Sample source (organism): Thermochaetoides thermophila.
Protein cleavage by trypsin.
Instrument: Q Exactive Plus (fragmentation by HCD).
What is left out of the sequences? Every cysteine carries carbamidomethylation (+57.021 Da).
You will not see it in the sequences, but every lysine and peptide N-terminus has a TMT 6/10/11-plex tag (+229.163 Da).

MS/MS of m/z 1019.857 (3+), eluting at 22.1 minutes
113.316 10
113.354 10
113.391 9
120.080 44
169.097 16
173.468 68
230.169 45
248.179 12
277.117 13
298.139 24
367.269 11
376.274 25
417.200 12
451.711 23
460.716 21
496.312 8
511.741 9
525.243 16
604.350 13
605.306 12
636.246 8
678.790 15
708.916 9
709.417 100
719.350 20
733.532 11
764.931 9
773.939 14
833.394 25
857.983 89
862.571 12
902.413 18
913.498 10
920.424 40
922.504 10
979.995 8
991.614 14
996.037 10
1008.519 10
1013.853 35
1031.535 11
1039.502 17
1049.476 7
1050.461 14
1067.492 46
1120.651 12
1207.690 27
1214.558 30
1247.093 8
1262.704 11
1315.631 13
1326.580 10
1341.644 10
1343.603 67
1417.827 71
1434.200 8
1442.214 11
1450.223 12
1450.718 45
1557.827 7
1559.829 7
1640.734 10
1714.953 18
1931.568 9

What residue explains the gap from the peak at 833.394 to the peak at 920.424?
The interval measures 87.030 and matches serine (S), residue mass 87.032.

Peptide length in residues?
Length: 21 residues.

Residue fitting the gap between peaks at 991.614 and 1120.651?
The gap equals 129.037 and corresponds to glutamate (E), which has a residue mass of 129.043.

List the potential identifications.
SSSNNNSFFEPAEPLSEEEKK - 99%

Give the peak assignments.
y(8)^2 at 709.417, y(11)^2 at 857.983, y(8) at 1417.827, b(10) at 1343.603, b(8) at 1067.492, intact tag at 230.169, imm F at 120.080, b(7) at 920.424, prec-18^3 at 1013.853, b(9) at 1214.558, y(6) at 1207.690, b(6) at 833.394, y(1) at 376.274, EPA internal at 298.139, b(5) at 719.350, b(7)-18 at 902.413, y(11) at 1714.953, a(8) at 1039.502, PA internal at 169.097, y(9)^2 at 773.939, y(4) at 991.614, b(8)-17 at 1050.461, y(6)^2 at 604.350, FE internal at 277.117, b(4) at 605.306, y(3) at 862.571, y(5) at 1120.651, y(2)^2 at 367.269, y(2) at 733.532, y(13)^2 at 996.037, b(10)-17 at 1326.580, b(20)^2 at 1341.644, b(13) at 1640.734, y(12)^2 at 922.504, y(12)-18^2 at 913.498, y(9)-18^2 at 764.931, y(4)^2 at 496.312, b(8)-18 at 1049.476